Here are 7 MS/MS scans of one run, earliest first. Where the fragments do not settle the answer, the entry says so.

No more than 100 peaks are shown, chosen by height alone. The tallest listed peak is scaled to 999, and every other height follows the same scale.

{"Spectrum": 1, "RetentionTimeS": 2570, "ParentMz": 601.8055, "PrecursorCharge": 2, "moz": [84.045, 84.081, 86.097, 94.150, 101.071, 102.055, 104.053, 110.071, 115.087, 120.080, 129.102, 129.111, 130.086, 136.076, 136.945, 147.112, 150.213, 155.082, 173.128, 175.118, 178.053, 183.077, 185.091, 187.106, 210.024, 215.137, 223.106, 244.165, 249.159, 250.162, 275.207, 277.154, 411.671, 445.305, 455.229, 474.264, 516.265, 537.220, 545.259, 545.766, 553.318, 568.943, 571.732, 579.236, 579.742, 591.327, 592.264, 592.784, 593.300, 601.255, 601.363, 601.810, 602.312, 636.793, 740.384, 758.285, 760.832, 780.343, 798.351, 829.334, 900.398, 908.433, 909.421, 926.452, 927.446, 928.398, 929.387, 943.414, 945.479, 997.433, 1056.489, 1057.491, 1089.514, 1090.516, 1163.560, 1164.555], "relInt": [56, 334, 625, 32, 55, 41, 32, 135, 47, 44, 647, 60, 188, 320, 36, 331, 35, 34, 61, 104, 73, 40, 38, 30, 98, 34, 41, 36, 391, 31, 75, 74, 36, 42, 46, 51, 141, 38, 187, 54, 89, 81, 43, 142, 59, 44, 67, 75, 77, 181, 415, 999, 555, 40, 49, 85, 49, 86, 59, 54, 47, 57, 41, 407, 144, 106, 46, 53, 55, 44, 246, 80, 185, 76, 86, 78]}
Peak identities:
- y1 +K, 147.112
- y2 +K, 275.207
- y4 +AV, 445.305
- y7 +SAD[+21.9819], 740.384
- y9 +GE, 926.452
- y10 +Y, 1089.514
- y10²⁺, 545.259
- b2 +IY, 277.154
- b7, 758.285
- b8 +A, 829.334
- b9 +V, 928.398
- b10 +K, 1056.489
- y1-H2O, 129.102
- y1-NH3, 130.086
- y9-H2O, 908.433
- y9-NH3, 909.421
- a2, 249.159
- a9, 900.398
- prec-NH3²⁺, 593.300
- E-H2O immonium, 84.045
- K-NH3 immonium, 84.081
- L/I immonium, 86.097
- E immonium, 102.055
- Y immonium, 136.076
- a2 isotope, 250.162
- b10 isotope, 1057.491
- y10 isotope, 1090.516
Best match: IYGESADAVKK plus a sodium ion in place of a proton (+21.982 Da), site not determined (90%)

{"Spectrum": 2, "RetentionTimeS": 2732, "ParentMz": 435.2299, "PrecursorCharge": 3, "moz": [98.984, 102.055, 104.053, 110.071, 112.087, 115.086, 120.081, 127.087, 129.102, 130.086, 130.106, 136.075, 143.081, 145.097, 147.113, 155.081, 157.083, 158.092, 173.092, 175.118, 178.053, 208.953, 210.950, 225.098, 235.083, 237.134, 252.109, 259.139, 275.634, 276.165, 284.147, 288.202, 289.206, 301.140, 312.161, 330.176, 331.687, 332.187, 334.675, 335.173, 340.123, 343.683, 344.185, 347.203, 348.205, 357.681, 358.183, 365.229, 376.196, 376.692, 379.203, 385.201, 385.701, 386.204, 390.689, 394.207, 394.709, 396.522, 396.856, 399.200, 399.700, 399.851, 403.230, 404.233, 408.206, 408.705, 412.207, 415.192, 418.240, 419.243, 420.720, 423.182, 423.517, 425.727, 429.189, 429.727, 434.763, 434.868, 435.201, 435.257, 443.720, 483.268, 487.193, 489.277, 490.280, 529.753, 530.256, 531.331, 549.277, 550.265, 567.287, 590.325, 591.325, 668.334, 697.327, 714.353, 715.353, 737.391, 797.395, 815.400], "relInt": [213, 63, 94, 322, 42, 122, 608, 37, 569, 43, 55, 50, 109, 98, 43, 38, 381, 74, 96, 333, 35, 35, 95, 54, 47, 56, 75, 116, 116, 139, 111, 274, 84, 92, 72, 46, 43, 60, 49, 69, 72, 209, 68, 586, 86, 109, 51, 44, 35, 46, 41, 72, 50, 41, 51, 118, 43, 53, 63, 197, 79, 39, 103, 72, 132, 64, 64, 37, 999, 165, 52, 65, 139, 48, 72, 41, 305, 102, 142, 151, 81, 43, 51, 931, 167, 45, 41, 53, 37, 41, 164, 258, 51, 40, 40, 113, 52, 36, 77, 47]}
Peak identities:
- y1 +R, 175.118
- y2 +T, 276.165
- y3 +A, 347.203
- y4 +A, 418.240
- y5 +A, 489.277
- y6 +T, 590.325
- y7 +F, 737.391
- b3 +KVH, 365.229
- b5 +SD, 567.287
- b5²⁺, 284.147
- b6 +F, 714.353
- b6²⁺, 357.681
- b7 +T, 815.400
- b7²⁺, 408.206
- b8²⁺ +A, 443.720
- y1-NH3, 158.092
- y2-NH3, 259.139
- y3-NH3, 330.176
- y10-H2O²⁺, 529.753
- b5-H2O, 549.277
- b5-NH3, 550.265
- b5-NH3²⁺, 275.634
- b6-NH3, 697.327
- b7-H2O, 797.395
- b7-H2O²⁺, 399.200
- internal-AA-CO, 115.086
- internal-AA, 143.081
- internal-TA-CO, 145.097
- internal-TA-H2O, 155.081
- internal-TA, 173.092
- internal-HS, 225.098
- internal-VH, 237.134
- internal-HSD, 340.123
- internal-HSDF, 487.193
- H immonium, 110.071
- R-NH3 immonium, 112.087
- F immonium, 120.081
- y3 isotope, 348.205
- b6²⁺ isotope, 358.183
- b7-H2O²⁺ isotope, 399.700
- b7²⁺ isotope, 408.705
- y4 isotope, 419.243
- y5 isotope, 490.280
- y10-H2O²⁺ isotope, 530.256
- y6 isotope, 591.325
- b6 isotope, 715.353
Best match: KVHSDFTAAATR (99%)
Calculated monoisotopic mass: 1302.6680 Da
Specificity: one end was not made by the enzyme

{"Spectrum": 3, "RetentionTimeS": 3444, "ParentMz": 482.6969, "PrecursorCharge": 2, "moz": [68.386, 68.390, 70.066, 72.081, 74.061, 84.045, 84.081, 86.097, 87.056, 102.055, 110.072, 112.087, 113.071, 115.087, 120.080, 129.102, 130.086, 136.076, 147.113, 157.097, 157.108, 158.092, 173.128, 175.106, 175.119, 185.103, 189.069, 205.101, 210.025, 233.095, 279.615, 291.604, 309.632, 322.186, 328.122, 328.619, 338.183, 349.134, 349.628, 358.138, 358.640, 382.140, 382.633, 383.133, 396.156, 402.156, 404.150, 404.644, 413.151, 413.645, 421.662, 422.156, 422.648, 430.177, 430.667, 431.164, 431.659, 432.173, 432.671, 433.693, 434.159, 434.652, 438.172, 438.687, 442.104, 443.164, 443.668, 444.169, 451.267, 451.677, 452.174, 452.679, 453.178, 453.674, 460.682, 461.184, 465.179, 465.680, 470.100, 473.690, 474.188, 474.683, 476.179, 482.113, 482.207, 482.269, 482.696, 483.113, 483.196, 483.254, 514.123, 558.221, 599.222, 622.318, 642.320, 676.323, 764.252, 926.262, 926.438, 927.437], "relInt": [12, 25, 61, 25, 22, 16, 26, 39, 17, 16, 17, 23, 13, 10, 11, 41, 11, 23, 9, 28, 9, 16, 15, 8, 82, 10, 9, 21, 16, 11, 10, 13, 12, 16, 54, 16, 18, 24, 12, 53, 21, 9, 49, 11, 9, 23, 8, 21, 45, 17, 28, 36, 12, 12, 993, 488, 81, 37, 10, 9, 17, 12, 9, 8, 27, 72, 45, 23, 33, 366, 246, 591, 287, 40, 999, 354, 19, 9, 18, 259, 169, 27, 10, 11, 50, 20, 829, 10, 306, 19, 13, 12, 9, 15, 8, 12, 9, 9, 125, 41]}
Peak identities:
- y1 +R, 175.119
- y2 +Y, 338.183
- y3 +I, 451.267
- y4²⁺ +E[+37.9469], 309.632
- y6²⁺ +MN, 432.173
- b2 +TM, 233.095
- b4 +NE[+37.9469], 514.123
- y1-H2O, 157.108
- y1-NH3, 158.092
- y5-NH3²⁺, 358.138
- a1, 74.061
- a2, 205.101
- prec-H2O²⁺, 473.690
- prec²⁺, 482.696
- L/I immonium, 86.097
- N immonium, 87.056
- R-NH3 immonium, 112.087
- Y immonium, 136.076
- y5-NH3²⁺ isotope, 358.640
- y6²⁺ isotope, 432.671
- prec-H2O²⁺ isotope, 474.188
- prec²⁺ isotope, 483.196
Best match: TMNEIYR with a calcium ion in place of two protons (+37.947 Da); the site is not settled (40%)

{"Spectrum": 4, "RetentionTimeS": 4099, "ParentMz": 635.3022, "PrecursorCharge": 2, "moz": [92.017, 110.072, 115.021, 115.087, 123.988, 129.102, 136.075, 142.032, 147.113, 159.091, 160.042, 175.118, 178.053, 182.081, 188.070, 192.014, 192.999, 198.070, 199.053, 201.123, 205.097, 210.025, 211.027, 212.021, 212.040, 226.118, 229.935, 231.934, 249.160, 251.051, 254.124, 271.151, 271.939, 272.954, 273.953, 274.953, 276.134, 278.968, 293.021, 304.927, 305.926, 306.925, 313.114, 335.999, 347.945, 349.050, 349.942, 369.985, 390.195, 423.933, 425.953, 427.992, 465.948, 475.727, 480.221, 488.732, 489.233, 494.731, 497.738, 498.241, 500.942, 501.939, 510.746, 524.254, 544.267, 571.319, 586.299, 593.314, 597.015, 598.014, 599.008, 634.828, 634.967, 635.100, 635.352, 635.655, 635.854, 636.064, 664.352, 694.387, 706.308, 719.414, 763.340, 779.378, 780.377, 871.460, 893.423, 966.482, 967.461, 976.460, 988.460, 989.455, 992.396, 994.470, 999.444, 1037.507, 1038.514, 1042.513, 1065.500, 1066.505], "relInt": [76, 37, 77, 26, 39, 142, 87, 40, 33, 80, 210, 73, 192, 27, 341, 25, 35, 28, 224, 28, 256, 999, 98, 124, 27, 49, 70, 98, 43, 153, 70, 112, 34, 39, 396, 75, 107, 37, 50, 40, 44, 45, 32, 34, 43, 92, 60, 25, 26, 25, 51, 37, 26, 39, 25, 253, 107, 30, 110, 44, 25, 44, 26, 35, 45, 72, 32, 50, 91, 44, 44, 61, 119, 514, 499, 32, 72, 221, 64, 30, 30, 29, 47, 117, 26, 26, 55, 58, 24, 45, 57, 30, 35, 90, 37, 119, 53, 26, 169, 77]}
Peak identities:
- y1 +W, 205.097
- y2 +A, 276.134
- y10, 999.444
- b2 +NR, 271.151
- b6, 593.314
- b7 +A, 664.352
- b8 +D, 779.378
- b8²⁺, 390.195
- b9 +N, 893.423
- b10 +T, 994.470
- b10²⁺, 497.738
- b11 +A, 1065.500
- b2-NH3, 254.124
- b10-H2O, 976.460
- b10-H2O²⁺, 488.732
- b11-H2O²⁺, 524.254
- a11, 1037.507
- internal-PGA, 226.118
- W immonium, 159.091
- b10-H2O²⁺ isotope, 489.233
- b10²⁺ isotope, 498.241
- b8 isotope, 780.377
- a11 isotope, 1038.514
- b11 isotope, 1066.505
Best match: NRPPGAADNTAW (99%)
Calculated monoisotopic mass: 1268.5898 Da
Specificity: one end was not made by the enzyme

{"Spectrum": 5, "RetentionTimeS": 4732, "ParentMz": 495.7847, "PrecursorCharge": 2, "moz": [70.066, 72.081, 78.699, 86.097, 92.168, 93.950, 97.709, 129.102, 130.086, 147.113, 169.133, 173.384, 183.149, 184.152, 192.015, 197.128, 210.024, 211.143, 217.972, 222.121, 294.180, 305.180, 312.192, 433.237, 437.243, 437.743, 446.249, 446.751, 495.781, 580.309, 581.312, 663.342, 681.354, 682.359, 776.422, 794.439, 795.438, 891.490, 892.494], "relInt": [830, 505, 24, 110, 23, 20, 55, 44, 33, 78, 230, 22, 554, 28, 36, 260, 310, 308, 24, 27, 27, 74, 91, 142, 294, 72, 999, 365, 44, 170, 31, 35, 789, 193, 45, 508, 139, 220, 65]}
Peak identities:
- y1 +K, 147.113
- y3 +GT, 305.180
- y5 +GA, 433.237
- y6 +F, 580.309
- y7 +T, 681.354
- y8 +L, 794.439
- y9 +P, 891.490
- y9²⁺, 446.249
- b2 +VP, 197.128
- y1-H2O, 129.102
- y1-NH3, 130.086
- y7-H2O, 663.342
- y8-H2O, 776.422
- y9-H2O²⁺, 437.243
- a2, 169.133
- prec²⁺, 495.781
- internal-PL-CO, 183.149
- internal-PL, 211.143
- internal-PLT-H2O, 294.180
- internal-PLT, 312.192
- P immonium, 70.066
- V immonium, 72.081
- L/I immonium, 86.097
- internal-PL-CO isotope, 184.152
- y9-H2O²⁺ isotope, 437.743
- y9²⁺ isotope, 446.751
- y6 isotope, 581.312
- y7 isotope, 682.359
- y8 isotope, 795.438
- y9 isotope, 892.494
Best match: VPLTFGAGTK (99%)
Calculated monoisotopic mass: 989.5546 Da
Specificity: one end was not made by the enzyme

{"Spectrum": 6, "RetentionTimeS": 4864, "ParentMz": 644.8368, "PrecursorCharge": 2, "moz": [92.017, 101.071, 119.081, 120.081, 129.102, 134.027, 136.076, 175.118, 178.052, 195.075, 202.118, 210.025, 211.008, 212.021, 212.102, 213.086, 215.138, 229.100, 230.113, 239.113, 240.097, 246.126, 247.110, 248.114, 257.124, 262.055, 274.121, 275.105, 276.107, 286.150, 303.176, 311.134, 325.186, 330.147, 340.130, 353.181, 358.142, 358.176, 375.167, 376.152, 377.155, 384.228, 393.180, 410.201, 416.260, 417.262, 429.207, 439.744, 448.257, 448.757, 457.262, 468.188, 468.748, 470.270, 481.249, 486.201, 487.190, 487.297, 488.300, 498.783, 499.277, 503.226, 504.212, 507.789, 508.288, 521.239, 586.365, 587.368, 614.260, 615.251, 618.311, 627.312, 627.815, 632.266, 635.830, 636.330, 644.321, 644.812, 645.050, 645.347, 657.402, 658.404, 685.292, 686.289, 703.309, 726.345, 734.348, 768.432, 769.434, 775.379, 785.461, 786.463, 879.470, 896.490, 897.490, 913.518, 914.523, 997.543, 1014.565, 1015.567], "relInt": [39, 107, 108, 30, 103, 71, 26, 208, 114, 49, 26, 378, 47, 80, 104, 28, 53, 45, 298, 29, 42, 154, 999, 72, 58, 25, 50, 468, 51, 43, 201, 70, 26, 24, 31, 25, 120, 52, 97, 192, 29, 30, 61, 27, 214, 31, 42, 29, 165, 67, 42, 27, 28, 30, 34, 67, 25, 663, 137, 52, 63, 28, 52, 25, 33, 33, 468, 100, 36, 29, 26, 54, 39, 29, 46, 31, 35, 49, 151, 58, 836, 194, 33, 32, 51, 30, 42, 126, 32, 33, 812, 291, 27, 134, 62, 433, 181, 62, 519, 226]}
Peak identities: none made
Best match: no peptide assigned

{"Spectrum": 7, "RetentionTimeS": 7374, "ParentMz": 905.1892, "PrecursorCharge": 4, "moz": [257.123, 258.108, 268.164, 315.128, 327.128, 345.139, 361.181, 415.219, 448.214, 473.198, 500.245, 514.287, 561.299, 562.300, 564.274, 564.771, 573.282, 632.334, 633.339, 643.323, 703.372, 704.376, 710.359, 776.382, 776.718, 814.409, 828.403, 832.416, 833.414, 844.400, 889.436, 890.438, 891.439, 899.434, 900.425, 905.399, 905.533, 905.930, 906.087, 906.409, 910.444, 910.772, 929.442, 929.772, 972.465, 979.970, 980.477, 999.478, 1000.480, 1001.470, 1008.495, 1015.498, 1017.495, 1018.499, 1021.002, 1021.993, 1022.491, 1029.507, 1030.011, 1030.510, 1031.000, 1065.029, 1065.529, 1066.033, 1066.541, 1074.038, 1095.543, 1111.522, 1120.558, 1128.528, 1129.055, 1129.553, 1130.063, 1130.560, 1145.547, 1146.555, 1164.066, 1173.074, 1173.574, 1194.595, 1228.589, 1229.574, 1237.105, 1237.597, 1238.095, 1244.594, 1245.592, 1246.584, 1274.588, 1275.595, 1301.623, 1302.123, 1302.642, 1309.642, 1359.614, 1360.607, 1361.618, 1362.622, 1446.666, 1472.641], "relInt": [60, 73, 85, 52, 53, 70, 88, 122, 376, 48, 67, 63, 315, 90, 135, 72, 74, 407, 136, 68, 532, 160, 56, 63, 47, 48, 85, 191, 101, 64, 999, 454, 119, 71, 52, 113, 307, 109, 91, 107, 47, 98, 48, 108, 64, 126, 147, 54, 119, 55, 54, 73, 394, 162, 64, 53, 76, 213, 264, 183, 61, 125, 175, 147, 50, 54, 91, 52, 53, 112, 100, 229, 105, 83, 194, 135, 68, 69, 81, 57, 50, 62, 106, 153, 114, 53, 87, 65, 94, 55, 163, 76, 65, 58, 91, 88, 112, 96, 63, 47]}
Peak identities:
- y3 +DAR, 361.181
- y4 +S, 448.214
- y5 +L, 561.299
- y6 +A, 632.334
- y7 +A, 703.372
- y8 +E, 832.416
- y9 +G, 889.436
- y10 +Q, 1017.495
- y11 +Q, 1145.547
- y11²⁺, 573.282
- y12 +E, 1274.588
- y13 +S, 1361.618
- y20²⁺, 1022.491
- y31³⁺, 1111.522
- b4, 415.219
- b5 +V, 514.287
- b6 +E, 643.323
- b8 +NA, 828.403
- b11 +KC[+57.0215]Q, 1244.594
- b12 +N[+0.9840], 1359.614
- b13 +S, 1446.666
- b18²⁺, 979.970
- b19²⁺ +V, 1029.507
- b20²⁺ +A, 1065.029
- b20³⁺, 710.359
- b21²⁺ +Q, 1129.055
- b23²⁺ +SE, 1237.105
- b25³⁺ +QQ, 910.444
- b26³⁺ +G, 929.442
- b27³⁺ +E, 972.465
- y8-H2O, 814.409
- y10-H2O, 999.478
- y10-NH3, 1000.480
- y10-H2O²⁺, 500.245
- y11-NH3, 1128.528
- y11-H2O²⁺, 564.274
- y14-NH3, 1472.641
- b3-H2O, 268.164
- b16-NH3²⁺, 900.425
- b19-NH3²⁺, 1021.002
- b21-NH3²⁺, 1120.558
- b22-NH3²⁺, 1164.066
- b23-NH3²⁺, 1228.589
- internal-QQ, 257.123
- internal-EQ, 258.108
- internal-ENA, 315.128
- internal-QSE-H2O, 327.128
- internal-QSE, 345.139
- internal-QSEQ, 473.198
- y5 isotope, 562.300
- y11-H2O²⁺ isotope, 564.771
- y6 isotope, 633.339
- y7 isotope, 704.376
- y8 isotope, 833.414
- y9 isotope, 890.438
- y9 2nd isotope, 891.439
- b25³⁺ isotope, 910.772
- b26³⁺ isotope, 929.772
- b18²⁺ isotope, 980.477
- y10 isotope, 1018.499
- b19²⁺ isotope, 1030.011
- b19²⁺ 2nd isotope, 1030.510
- b20²⁺ isotope, 1065.529
- b20²⁺ 2nd isotope, 1066.033
- b20²⁺ 3rd isotope, 1066.541
- b21²⁺ isotope, 1129.553
- b21²⁺ 2nd isotope, 1130.063
- b21²⁺ 3rd isotope, 1130.560
- y11 isotope, 1146.555
- b23²⁺ isotope, 1237.597
- b23²⁺ 2nd isotope, 1238.095
- y12 isotope, 1275.595
- b12 isotope, 1360.607
- y13 isotope, 1362.622
Best match: LTAEVENAKC[+57.0215]QN[+0.9840]SKLEAAVAQSEQQGEAALSDAR (85%); else LTAEVENAKC[+57.0215]Q[+0.9840]NSKLEAAVAQSEQQGEAALSDAR (10%); else LTAEVEN[+0.9840]AKC[+57.0215]QNSKLEAAVAQSEQQGEAALSDAR (5%)
These differ only in where the modification sits.
Calculated monoisotopic mass: 3616.7275 Da

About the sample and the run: Organisms in this study: Homo sapiens and Mus musculus. Protease for the digest: trypsin. Instrument for these spectra: Q Exactive.